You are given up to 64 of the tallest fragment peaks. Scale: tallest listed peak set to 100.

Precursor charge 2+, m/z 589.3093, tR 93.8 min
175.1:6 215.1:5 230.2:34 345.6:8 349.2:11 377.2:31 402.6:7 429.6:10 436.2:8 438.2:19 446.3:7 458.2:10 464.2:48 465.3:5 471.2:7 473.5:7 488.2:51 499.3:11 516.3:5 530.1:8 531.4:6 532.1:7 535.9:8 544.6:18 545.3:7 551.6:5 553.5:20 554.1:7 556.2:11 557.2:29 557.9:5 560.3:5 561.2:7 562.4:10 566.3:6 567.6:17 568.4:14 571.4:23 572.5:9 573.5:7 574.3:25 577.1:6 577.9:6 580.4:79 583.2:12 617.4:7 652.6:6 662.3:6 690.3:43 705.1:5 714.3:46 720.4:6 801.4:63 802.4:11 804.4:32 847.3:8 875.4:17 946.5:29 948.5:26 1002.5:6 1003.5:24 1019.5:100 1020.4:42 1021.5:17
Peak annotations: [(175.1, "y1 +R"), (488.2, "y5"), (617.4, "y6 +E"), (714.3, "y7 +P"), (801.4, "y8 +S"), (377.2, "b1 +(tmt)-F"), (464.2, "b2 +S"), (561.2, "b3 +P"), (690.3, "b4 +E"), (804.4, "b5 +N"), (875.4, "b6 +A"), (946.5, "b7 +A"), (1003.5, "b8 +G"), (215.1, "y2-NH3"), (471.2, "y5-NH3"), (446.3, "b2-H2O"), (349.2, "a1"), (436.2, "a2"), (662.3, "a4"), (580.4, "parent-H2O++"), (465.3, "b2 isotope"), (802.4, "y8 isotope")]
Best candidate: (tmt)-FSPENAAGR [secure]
PTMs: a TMT 6/10/11-plex tag on the N-terminus
Theoretical neutral mass: 1176.6090 Da
Error: -4.2 ppm
Matched intensity: 48%
Bond coverage: 8 of 8
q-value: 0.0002
From protein: Cytochrome P450 4B1 (Cyp4b1, P15129)
Residues: 430-438
Residues the ladder does not order: none

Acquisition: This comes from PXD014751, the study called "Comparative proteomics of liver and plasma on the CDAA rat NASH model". The sample was sourced from Rattus norvegicus. Liver homogenised, or plasma depleted of six abundant proteins; SDS denaturation, TCEP/iodoacetamide, acetone precipitation, trypsin/LysC digest, TMT labelling, high-pH reversed-phase fractionation into 8 fractions; nanoLC C18 75 cm, Orbitrap Fusion Lumos SPS-MS3. Experimental condition: strain: Han Wistar (RjHan:WI); time: 12 weeks on diet; diet: CDAA and CSAA animals mixed in one TMT plex. The digest was prepared with trypsin. The fragmentation method was CID, and the measurements were made on Orbitrap Fusion Lumos. Fragments were measured at unit resolution, so match them within 0.5 m/z.